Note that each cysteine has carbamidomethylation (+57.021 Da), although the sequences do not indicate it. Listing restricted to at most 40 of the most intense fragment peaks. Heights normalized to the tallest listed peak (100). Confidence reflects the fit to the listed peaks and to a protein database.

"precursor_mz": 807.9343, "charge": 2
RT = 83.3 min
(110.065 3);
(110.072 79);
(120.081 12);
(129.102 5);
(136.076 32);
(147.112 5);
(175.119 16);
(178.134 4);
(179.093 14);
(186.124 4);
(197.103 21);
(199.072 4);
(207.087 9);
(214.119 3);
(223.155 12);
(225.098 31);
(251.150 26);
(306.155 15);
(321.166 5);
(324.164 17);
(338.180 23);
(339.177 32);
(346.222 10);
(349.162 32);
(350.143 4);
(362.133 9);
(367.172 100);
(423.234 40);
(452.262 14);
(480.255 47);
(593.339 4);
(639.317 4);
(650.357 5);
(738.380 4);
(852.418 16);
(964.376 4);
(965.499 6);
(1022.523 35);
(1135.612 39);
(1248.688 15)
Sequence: (carb)-VSHLLGINVTDFTR [85%]
Modifications: carbamylation on the N-terminus | Formula: C71H115N21O22 | Monoisotopic mass: 1613.8526 Da | Explained intensity: 83% | Bonds covered: 9 of 13 | From protein: Myosin-9 (MYH9, P35579) | Protein positions: 374-387 | Species: Homo sapiens | Neutral mass: 1613.854 Da
Matched peaks: 367.172 b3, 110.072 H immonium, 480.255 b4, 423.234 y3, 1135.612 y10, 1022.523 y9, 349.162 b3-H2O, 339.177 a3, 225.098 internal SH, 251.150 internal HL, 338.180 internal SHL, 197.103 internal SH-CO, 852.418 y7, 175.119 y1, 1248.688 y11, 452.262 a4, 120.081 F immonium, 223.155 internal HL-CO, 207.087 internal SH-H2O, 965.499 y8, 650.357 b6, 186.124 internal NV-CO, 593.339 b5, 639.317 y5, 738.380 y6, 214.119 internal NV

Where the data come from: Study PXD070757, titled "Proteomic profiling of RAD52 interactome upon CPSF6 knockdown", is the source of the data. Taxonomy: Homo sapiens. Sample details: strain: HEK293T; material: cells; genotype: control shRNA; extract: anti-FLAG immunoprecipitation. The peptides result from digestion with trypsin. Fragmentation by HCD; spectra measured on Q Exactive.